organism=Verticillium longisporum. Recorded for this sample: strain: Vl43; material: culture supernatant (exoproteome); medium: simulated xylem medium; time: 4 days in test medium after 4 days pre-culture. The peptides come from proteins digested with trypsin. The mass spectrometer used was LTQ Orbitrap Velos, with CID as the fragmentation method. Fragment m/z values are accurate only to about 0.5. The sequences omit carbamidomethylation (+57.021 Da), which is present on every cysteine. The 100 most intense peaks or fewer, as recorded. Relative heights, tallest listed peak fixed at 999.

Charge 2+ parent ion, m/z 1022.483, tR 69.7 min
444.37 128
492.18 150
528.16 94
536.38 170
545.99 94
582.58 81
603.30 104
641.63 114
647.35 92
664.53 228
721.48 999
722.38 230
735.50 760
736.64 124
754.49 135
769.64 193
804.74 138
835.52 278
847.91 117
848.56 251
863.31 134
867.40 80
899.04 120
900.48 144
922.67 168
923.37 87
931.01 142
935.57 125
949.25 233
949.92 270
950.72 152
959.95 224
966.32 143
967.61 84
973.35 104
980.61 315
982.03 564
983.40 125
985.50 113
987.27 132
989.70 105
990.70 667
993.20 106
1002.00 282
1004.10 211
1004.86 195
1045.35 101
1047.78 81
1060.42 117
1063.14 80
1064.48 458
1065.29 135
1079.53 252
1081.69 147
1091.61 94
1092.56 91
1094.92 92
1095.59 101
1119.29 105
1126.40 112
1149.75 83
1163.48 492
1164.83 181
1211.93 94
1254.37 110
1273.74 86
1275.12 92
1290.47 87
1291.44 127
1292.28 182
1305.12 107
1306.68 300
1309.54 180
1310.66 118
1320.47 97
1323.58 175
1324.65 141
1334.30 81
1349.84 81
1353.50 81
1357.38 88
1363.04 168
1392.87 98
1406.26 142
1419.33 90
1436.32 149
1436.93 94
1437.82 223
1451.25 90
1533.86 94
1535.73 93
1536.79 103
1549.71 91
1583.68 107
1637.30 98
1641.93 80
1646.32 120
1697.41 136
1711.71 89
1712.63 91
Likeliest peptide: M[+15.9949]SLIM[+15.9949]SWVETITQEMGR (prob. 99%)
Chemical formula: C86H142N22O29S3
Calculated monoisotopic mass: 2042.9475 Da
Backbone bonds with an ion: 6 of 16
Measured neutral mass: 2042.951 Da
Order taken from the database: M1-I4, M5-W7, T10-I11, T12-Q13, E14-R17
Fragment assignments: {"721.48": "y6", "1163.48": "y10", "1064.48": "y9", "980.61": "b8", "722.38": "y6 M+1", "1323.58": "b11", "492.18": "y4", "1324.65": "b11 M+1", "1065.29": "y9 M+1", "863.31": "b7-H2O", "935.57": "y8", "1583.68": "y13", "1536.79": "b13-NH3 M+1", "1535.73": "b13-NH3"}